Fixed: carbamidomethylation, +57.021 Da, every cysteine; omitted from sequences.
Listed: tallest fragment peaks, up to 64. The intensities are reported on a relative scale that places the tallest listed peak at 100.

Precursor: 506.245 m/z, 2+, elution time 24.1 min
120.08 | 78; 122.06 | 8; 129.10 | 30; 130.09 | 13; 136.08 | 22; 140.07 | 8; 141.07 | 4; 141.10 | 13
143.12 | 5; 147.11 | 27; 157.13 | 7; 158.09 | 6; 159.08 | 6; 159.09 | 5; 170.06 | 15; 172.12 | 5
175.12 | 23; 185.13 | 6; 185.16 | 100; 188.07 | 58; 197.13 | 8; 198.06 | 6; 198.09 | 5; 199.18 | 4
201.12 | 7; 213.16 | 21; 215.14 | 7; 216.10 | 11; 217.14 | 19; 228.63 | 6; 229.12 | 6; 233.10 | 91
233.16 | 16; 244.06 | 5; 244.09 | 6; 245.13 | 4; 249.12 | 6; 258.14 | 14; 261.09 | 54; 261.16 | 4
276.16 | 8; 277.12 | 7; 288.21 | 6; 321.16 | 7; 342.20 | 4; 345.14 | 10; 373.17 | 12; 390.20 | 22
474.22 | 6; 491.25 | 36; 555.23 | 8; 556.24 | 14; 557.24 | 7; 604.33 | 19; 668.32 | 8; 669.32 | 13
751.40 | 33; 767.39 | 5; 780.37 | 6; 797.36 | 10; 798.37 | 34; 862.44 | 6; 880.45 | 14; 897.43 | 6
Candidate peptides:
- MEFLTNEK: 0.99
Modifications: none; Elemental formula: C44H70N10O15S; Monoisotopic mass: 1010.4743 Da; Explained intensity: 51%; Bond coverage: 6 of 7; Neutral mass: 1010.475 Da; Residues the ladder does not order: M1-E2
Peak labels: 147.11 -> y1, 276.16 -> y2, 390.20 -> y3, 491.25 -> y4, 604.33 -> y5, 751.40 -> y6, 261.09 -> b2, 129.10 -> y1-H2O, 130.09 -> y1-NH3, 258.14 -> y2-H2O, 373.17 -> y3-NH3, 474.22 -> y4-NH3, 862.44 -> y7-H2O, 233.10 -> a2, 197.13 -> internal LT-H2O, 198.09 -> internal TN-H2O, 215.14 -> internal LT, 216.10 -> internal TN, 233.16 -> internal FL-CO, 244.09 -> internal NE, 249.12 -> internal EF-CO, 261.16 -> internal FL, 277.12 -> internal EF, 345.14 -> internal TNE, 120.08 -> imm. F

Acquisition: The peptides result from digestion with trypsin. Instrument: Q Exactive HF, HCD.